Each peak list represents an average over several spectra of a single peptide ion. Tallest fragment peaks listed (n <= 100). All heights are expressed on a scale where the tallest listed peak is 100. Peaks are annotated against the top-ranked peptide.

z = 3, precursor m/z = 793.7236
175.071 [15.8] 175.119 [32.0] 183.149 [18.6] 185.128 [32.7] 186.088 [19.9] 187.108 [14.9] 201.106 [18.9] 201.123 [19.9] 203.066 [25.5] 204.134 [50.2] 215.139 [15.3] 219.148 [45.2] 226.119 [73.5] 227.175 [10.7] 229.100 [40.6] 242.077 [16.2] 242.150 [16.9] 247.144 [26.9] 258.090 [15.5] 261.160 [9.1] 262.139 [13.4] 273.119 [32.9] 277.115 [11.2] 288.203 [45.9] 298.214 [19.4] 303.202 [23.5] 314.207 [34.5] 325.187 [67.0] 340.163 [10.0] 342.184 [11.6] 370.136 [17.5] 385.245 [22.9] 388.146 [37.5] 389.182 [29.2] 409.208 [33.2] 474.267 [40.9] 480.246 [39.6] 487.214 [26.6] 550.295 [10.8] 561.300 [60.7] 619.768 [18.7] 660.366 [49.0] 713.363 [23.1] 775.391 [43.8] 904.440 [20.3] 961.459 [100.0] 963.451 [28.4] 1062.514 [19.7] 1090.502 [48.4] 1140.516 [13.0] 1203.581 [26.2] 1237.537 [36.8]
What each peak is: 175.119: y1, 219.148: a2, 247.144: b2, 288.203: y2, 474.267: y4, 561.300: y5, 660.366: y6, 775.391: y7, 904.440: y8, 961.459: y9, 1090.502: y10, 1203.581: y11
Interpretation: FVSTN[Deamidated]GN[Deamidated]LEVILEGEDVSGEIR
P(correct): 0.99
Mods: deamidation on N5 and deamidation on N7
Intensity explained: 35%
Backbone bonds with an ion: 11 of 21
Protein: Cytidylate kinase (cmk, P0A6I0)
Order not fixed by the main ion series: F1-V2, S3-I11, G19-E20

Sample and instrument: Sample source (organism): Escherichia coli. Dissociation method: HCD.